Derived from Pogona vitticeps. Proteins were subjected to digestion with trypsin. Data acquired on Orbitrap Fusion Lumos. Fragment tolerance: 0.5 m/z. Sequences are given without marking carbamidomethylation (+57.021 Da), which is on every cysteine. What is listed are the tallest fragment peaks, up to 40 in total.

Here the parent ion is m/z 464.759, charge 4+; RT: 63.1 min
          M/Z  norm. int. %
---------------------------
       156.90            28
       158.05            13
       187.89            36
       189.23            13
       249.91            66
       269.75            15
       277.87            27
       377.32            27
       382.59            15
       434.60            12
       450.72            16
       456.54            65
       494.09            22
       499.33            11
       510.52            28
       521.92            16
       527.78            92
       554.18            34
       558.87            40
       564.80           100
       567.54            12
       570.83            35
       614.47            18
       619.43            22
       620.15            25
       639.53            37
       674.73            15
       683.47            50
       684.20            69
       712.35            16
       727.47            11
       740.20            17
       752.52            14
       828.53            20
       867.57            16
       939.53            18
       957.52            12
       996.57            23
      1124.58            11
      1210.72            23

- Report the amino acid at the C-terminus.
  H = histidine.

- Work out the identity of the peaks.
  527.78 [y(13) 3+] | 683.47 [y(11) 2+] | 639.53 [y(5)] | 510.52 [y(4)] | 996.57 [y(8)] | 619.43 [b(5) or y(10) 2+] | 494.09 [y(12) 3+] | 740.20 [y(12) 2+] | 867.57 [y(7)] | 382.59 [y(3)] | 752.52 [y(6)] | 434.60 [y(7) 2+] | 1124.58 [y(9)]

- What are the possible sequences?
  1. FETIKIQEDIEKLLH [confident, 99%]

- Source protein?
  Glutathione peroxidase (GPX1, A0A6J0T952), residues 203 to 217.

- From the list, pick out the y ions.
  y3, y4, y5, y6, y7, y8, y9, y11, y12 and y13.